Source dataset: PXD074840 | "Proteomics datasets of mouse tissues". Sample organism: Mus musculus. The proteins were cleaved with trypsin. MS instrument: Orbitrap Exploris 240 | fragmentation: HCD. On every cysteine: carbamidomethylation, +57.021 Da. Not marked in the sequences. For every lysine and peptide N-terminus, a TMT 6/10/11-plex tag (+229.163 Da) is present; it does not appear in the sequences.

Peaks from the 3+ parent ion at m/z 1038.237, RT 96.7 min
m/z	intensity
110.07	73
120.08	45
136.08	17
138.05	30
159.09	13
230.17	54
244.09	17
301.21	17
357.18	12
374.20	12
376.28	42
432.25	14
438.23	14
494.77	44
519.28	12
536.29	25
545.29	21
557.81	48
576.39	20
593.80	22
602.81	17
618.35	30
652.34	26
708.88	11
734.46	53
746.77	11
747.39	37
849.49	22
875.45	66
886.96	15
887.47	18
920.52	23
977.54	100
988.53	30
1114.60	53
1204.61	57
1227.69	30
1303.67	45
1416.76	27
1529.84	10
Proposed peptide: AMSVEQLTDVLINEILHGADGTSIK
Confidence: 0.99
Elemental formula: C130[13C]8H232N32[15N]2O44S | Explained intensity: 72% | Bonds covered: 19 of 24 | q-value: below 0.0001
Fragment annotation:
m/z 376.28: y1
m/z 576.39: y3
m/z 734.46: y5
m/z 849.49: y6
m/z 920.52: y7
m/z 977.54: y8
m/z 1114.60: y9
m/z 557.81: y9++
m/z 1227.69: y10
m/z 301.21: b1
m/z 432.25: b2
m/z 519.28: b3
m/z 618.35: b4
m/z 747.39: b5
m/z 875.45: b6
m/z 988.53: b7
m/z 1204.61: b9
m/z 1303.67: b10
m/z 1416.76: b11
m/z 1529.84: b12
m/z 244.09: int. NE
m/z 357.18: int. VEQ
m/z 110.07: Imm-H
m/z 230.17: whole tag